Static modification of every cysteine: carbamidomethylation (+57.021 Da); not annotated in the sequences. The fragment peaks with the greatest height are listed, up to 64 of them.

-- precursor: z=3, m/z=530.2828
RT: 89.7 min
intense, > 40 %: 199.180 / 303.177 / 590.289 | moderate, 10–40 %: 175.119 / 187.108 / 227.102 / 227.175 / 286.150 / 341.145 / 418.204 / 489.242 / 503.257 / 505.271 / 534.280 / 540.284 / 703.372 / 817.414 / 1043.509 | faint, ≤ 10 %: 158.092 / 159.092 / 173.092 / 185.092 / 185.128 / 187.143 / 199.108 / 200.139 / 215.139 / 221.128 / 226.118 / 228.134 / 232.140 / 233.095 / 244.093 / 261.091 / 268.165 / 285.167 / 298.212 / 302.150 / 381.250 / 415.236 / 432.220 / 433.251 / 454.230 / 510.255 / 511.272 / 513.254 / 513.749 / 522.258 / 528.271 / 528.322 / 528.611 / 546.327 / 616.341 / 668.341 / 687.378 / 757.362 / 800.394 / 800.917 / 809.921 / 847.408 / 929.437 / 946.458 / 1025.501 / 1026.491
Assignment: IIATFPENLTADQR
ID confidence: confident
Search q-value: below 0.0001 | From protein: Isocitrate dehydrogenase [NADP] (icd, Q5LKR6) | Location: 51-64 | Taxon: Ruegeria pomeroyi | Observed mass: 1587.827 Da
Peak identities:
- 303.177: y2+
- 590.289: y5+
- 199.180: a2+
- 489.242: y4+
- 341.145: int PEN
- 227.175: b2+
- 227.102: int PE
- 175.119: y1+
- 817.414: y7+
- 1043.509: y9+
- 703.372: y6+
- 418.204: y3+
- 286.150: y2-NH3+
- 199.108: int PE-CO
- 381.250: b4-H2O+
- 454.230: int PENL
- 200.139: int NL-CO
- 522.258: y9++
- 946.458: y8+
- 173.092: int AT
- 513.749: y9-NH3++
- 1026.491: y9-NH3+
- 513.254: y9-H2O++
- 800.394: y7-NH3+
- 298.212: b3+
- 185.128: int IA
- 228.134: int NL
- 528.322: b5-H2O+
- 546.327: b5+
- 158.092: y1-NH3+
- 244.093: int EN
- 285.167: y2-H2O+
- 929.437: y8-NH3+
- 215.139: int LT
- 187.143: int LT-CO
- 1025.501: y9-H2O+

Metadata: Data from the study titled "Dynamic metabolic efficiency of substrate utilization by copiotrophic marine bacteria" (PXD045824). The study covers Alteromonas macleodii and Ruegeria pomeroyi DSS-3. Sample details: strain: DSS-3; material: cells; medium: glucose + acetate. Cleavage enzyme: trypsin. Measured on Orbitrap Fusion.